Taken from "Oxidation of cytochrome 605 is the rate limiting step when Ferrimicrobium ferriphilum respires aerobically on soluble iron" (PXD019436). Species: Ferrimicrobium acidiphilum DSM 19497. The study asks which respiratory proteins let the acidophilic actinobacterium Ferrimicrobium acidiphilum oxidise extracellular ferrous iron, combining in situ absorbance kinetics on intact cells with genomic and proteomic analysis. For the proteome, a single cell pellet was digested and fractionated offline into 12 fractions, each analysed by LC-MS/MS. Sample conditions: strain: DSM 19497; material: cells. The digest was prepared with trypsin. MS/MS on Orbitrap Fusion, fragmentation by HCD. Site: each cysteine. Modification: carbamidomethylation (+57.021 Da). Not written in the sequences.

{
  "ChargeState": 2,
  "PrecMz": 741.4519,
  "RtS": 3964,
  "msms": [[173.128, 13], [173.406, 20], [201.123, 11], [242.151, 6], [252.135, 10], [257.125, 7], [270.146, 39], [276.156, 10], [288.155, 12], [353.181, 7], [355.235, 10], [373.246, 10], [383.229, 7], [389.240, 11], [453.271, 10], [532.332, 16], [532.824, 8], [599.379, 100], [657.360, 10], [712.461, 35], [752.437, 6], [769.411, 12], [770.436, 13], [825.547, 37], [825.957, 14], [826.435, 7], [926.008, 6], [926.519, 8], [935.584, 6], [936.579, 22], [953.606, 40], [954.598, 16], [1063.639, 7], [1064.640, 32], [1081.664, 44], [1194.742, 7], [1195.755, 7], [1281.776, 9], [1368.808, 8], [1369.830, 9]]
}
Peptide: ISSIQQLLPLLEK
Posterior probability: 99%
Close rivals: none found
Theoretical neutral mass: 1480.8865 Da | Error: +1.9 ppm | Matched intensity: 82% | Backbone bonds with an ion: 10 of 12 | Protein: Chaperonin GroEL (groEL2, A0A0D8FX83) | Location: 225-237 | Organism: Ferrimicrobium acidiphilum | Observed mass: 1480.889 Da | Residues whose order the peaks leave open: P9-L10, E12-K13
Fragment assignments:
mz,ion
173.128,a2
201.123,b2
242.151,internal IQ
257.125,internal QQ
270.146,b3-H2O
276.156,y2
288.155,b3
355.235,internal QLL
383.229,b4-H2O
389.240,y3
453.271,internal PLLE
532.332,y9-H2O^2
532.824,y9-NH3^2
599.379,y5
657.360,b6
712.461,y6
752.437,b7-H2O
770.436,b7
825.547,y7
935.584,y8-H2O
936.579,y8-NH3
953.606,y8
1063.639,y9-H2O
1064.640,y9-NH3
1081.664,y9
1194.742,y10
1195.755,y10 isotope
1281.776,y11
1368.808,y12